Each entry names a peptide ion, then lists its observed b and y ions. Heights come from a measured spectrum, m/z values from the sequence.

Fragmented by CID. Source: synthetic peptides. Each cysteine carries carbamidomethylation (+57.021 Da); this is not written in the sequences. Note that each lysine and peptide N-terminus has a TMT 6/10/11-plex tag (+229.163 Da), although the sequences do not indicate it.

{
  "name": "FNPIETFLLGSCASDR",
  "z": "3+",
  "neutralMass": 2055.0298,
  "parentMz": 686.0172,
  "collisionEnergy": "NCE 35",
  "msms": [[290.146, 13, "y2+"], [376.653, 11, "y7++"], [377.178, 20, "y3+"], [433.195, 5, "y8++"], [448.215, 15, "y4+"], [489.737, 7, "y9++"], [491.282, 7, "b2+"], [563.271, 4, "y10++"], [588.334, 15, "b3+"], [608.246, 29, "y5+"], [613.795, 5, "y11++"], [678.317, 25, "y12++"], [695.278, 33, "y6+"], [701.418, 4, "b4+"], [734.859, 9, "y13++"], [752.299, 100, "y7+"], [830.461, 7, "b5+"], [840.406, 13, "y15++"], [865.383, 18, "y8+"], [931.509, 7, "b6+"], [978.467, 7, "y9+"], [1078.577, 7, "b7+"], [1191.661, 7, "b8+"], [1304.745, 5, "b9+"], [1448.799, 4, "b11+"]]
}

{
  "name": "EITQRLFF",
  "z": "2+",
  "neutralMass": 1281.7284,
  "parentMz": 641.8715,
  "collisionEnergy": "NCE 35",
  "msms": [[313.155, 15, "y2+"], [359.213, 4, "b1+"], [426.239, 1, "y3+"], [429.256, 84, "b5++"], [472.297, 20, "b2+"], [485.798, 37, "b6++"], [559.332, 100, "b7++"], [573.345, 3, "b3+"], [582.340, 12, "y4+"], [701.403, 13, "b4+"], [710.398, 1, "y5+"], [857.504, 4, "b5+"], [970.588, 6, "b6+"], [1117.657, 3, "b7+"]]
}

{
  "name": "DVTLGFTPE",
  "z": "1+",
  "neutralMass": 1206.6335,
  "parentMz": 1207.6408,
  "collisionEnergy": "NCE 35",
  "msms": [[345.197, 2, "b1+"], [444.266, 5, "b2+"], [545.313, 9, "b3+"], [658.397, 15, "b4+"], [715.419, 24, "b5+"], [862.487, 53, "b6+"], [963.535, 100, "b7+"], [1060.588, 18, "b8+"]]
}

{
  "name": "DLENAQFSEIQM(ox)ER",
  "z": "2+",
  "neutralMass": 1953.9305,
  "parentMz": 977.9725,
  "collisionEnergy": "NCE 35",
  "msms": [[345.197, 67, "b1+"], [587.324, 100, "b3+"], [692.340, 33, "y5+"], [701.367, 67, "b4+"], [772.404, 67, "b5+"], [900.462, 100, "b6+"], [908.414, 33, "y7+"], [1047.531, 67, "b7+"], [1183.541, 33, "y9+"], [1254.578, 33, "y10+"], [1263.605, 67, "b9+"], [1368.621, 67, "y11+"], [1376.690, 67, "b10+"], [1504.748, 33, "b11+"], [1610.748, 33, "y13+"]]
}

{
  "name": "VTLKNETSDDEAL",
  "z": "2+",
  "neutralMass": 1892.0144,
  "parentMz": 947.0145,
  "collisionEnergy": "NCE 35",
  "msms": [[329.239, 3, "b1+"], [430.286, 2, "b2+"], [543.370, 2, "b3+"], [572.361, 12, "b6++"], [622.884, 8, "b7++"], [666.400, 4, "b8++"], [675.833, 3, "y10++"], [723.914, 61, "b9++"], [732.375, 2, "y11++"], [750.315, 1, "y7+"], [781.427, 100, "b10++"], [782.899, 15, "y12++"], [845.949, 66, "b11++"], [881.467, 59, "b12++"], [900.628, 5, "b4+"], [1014.671, 2, "b5+"], [1143.714, 3, "b6+"], [1244.761, 2, "b7+"], [1350.659, 2, "y10+"], [1463.743, 1, "y11+"], [1564.790, 4, "y12+"]]
}